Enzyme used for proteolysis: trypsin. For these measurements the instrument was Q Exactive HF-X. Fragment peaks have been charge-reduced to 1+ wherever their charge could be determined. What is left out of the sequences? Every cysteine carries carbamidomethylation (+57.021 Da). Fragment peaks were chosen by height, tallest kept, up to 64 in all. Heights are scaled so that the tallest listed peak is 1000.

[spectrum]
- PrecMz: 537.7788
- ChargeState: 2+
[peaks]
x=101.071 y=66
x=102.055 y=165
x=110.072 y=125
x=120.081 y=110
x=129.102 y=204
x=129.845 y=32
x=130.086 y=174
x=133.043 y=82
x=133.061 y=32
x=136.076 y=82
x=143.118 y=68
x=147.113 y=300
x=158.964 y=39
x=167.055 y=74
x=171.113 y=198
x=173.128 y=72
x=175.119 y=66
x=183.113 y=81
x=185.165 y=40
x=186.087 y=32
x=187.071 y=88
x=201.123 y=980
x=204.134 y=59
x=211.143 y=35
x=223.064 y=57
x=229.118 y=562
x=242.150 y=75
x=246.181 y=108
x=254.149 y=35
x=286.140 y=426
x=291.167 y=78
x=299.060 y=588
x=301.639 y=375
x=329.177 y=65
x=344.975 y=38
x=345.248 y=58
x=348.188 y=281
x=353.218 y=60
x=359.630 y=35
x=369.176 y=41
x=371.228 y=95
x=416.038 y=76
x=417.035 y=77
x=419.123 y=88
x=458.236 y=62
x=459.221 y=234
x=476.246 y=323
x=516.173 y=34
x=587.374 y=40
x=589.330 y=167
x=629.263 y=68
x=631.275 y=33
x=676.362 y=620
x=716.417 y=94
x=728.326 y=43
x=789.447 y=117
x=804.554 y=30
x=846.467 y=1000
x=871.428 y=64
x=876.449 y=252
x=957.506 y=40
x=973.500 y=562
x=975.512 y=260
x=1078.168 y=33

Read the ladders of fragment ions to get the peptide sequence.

Taking the precursor at m/z 537.7788 with its charge of 2+, we get a neutral mass of 1073.543 Da.

y ladder (C-terminus first), start = water + proton (19.018):
y1 147.113: +128.095 = K
y2 246.181: +99.068 = V
y3 345.248: +99.067 = V
y5 587.374: +242.126 = a gap that could be E + L/I, or K + N
y6 716.417: +129.043 = E
y7 876.449: +160.032 = C(+57.02)
y8 973.500: +97.051 = P
Taking the last y ion from MH+ leaves 101.05 = T

Putting the steps together: TPCE[gap 242.126]VVK. This is not a full sequence.

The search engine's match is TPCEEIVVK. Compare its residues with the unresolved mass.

242.126 = EI (calculated 242.127)
Whole peptide: calculated 1073.543 Da, measured 1073.543.

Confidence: near certain
Fragment assignments: 973.50 -> y8, 147.11 -> y1, 876.45 -> y7, 129.10 -> y1-H2O, 171.11 -> a2, 130.09 -> y1-NH3, 102.06 -> Imm-E, 246.18 -> y2, 716.42 -> y6, 133.04 -> Imm-C(cam), 345.25 -> y3, 587.37 -> y5